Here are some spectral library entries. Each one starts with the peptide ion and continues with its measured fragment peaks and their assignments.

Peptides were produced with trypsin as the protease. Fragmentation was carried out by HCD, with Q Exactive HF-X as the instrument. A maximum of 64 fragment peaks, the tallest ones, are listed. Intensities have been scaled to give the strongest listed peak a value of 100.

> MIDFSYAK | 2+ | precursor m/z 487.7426
101.073=24
104.055=34 <imm. M>
110.073=9
120.082=27 <imm. F>
129.104=46 <y1-H2O>
130.088=14 <y1-NH3>
133.063=31
136.078=12 <imm. Y>
147.115=33 <y1>
155.120=16
172.118=36
175.121=31
183.115=14
185.131=12
185.167=18
187.074=14
189.090=18
197.131=45
199.183=37
200.142=98 <y2-H2O>
201.126=18 <y2-NH3>
204.101=17
213.163=12
215.142=28
217.085=11
217.140=100 <a2>
218.154=13 <y2>
225.126=22
227.178=22
228.137=25
229.118=10
244.096=10
245.135=11 <b2>
246.159=44
260.201=14
288.207=40
300.937=11
341.224=9
350.138=10 <internal DFS>
353.187=20
359.245=30
366.200=38
381.219=9 <y3>
468.203=15
506.318=28
545.286=9
584.356=9
615.323=16 <y5>
621.344=40
633.327=27
658.376=35
659.393=10
683.429=18
730.350=55 <y6>
731.373=24
743.467=17
745.470=15
746.406=37
747.441=35
771.464=19
814.493=9
842.498=12
843.430=17 <y7>
860.545=10
Confidence: 0.99